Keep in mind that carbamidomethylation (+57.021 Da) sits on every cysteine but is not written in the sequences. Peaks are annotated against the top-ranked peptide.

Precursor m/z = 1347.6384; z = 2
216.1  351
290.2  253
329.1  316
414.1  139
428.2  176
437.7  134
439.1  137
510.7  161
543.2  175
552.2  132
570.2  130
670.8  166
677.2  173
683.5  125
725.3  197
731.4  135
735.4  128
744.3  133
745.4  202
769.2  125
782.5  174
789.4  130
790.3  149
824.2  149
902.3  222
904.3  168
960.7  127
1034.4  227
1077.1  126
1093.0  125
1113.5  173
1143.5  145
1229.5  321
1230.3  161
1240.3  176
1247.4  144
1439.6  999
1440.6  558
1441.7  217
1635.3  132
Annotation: 216.1 -> b3; 290.2 -> y2; 329.1 -> b4; 428.2 -> b5; 543.2 -> b6; 725.3 -> b8-H2O; 744.3 -> y6; 902.3 -> y8; 1229.5 -> y11; 1240.3 -> y22++; 1439.6 -> y13; 1440.6 -> y13 iso1
Possible peptides:
- TGGLVDTVSFYDPINNVGTGYSFDR: highly likely
Elemental formula: C120H176N30O41
Share of listed intensity explained: 48%
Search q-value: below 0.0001
Observed mass: 2693.262 Da
Stretches of unproven order: T1-G3, T7-D12, P13-I14, N15-V17, G18-T19, G20-F23, D24-R25

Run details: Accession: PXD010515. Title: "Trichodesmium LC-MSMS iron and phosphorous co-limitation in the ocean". Material from Trichodesmium erythraeum IMS101 was analysed. Sample details: strain: IMS101. Enzyme used for proteolysis: trypsin. Instrument = Orbitrap Fusion. Fragment masses are of low resolution, good to about 0.5 m/z.